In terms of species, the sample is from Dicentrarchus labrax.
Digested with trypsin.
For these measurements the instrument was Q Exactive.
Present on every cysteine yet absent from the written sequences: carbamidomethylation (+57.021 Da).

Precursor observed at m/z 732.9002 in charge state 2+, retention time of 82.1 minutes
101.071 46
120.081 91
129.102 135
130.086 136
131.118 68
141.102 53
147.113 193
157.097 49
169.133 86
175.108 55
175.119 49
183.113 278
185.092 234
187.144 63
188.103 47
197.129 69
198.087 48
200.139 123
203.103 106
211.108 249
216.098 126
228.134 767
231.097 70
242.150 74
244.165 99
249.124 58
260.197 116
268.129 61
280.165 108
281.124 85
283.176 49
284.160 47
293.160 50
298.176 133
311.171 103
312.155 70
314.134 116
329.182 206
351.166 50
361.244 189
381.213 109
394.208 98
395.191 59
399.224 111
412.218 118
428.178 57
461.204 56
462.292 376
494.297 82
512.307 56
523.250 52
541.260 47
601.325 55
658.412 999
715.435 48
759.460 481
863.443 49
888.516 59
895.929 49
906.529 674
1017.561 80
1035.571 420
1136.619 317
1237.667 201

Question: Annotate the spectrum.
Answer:
- 147.113: y1 +K
- 260.197: y2 +L
- 361.244: y3 +T
- 462.292: y4 +T
- 658.412: y6 +PV
- 759.460: y7 +T
- 906.529: y8 +F
- 1035.571: y9 +E
- 1136.619: y10 +T
- 1237.667: y11 +T
- 228.134: b2 +LN
- 329.182: b3 +T
- 129.102: y1-H2O
- 130.086: y1-NH3
- 888.516: y8-H2O
- 1017.561: y9-H2O
- 211.108: b2-NH3
- 311.171: b3-H2O
- 312.155: b3-NH3
- 412.218: b4-H2O
- 541.260: b5-H2O
- 200.139: a2
- 169.133: internal PV-CO
- 175.108: internal TT-CO
- 185.092: internal TT-H2O
- 188.103: internal NT-CO
- 197.129: internal PV
- 198.087: internal NT-H2O
- 203.103: internal TT
- 216.098: internal NT
- 231.097: internal TE
- 249.124: internal FT
- 280.165: internal TPV-H2O
- 298.176: internal TPV
- 399.224: internal TPVT
- 512.307: internal PVTTL
- 120.081: Imm-F

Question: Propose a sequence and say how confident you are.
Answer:
1) LNTTEFTPVTTLK, probability 99%

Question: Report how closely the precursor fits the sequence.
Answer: The calculated m/z comes out at 732.9009, for an error of -0.9 ppm.

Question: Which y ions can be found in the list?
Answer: y1, y2, y3, y4, y6, y7, y8, y9, y10 and y11.

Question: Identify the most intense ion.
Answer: m/z 658.412 is identified as y6, representing the last 6 residues (PVTTLK), charge 1+.

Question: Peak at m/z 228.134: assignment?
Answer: You are looking at b2 at m/z 228.134, which corresponds to the first 2 residues (LN), charge 1+.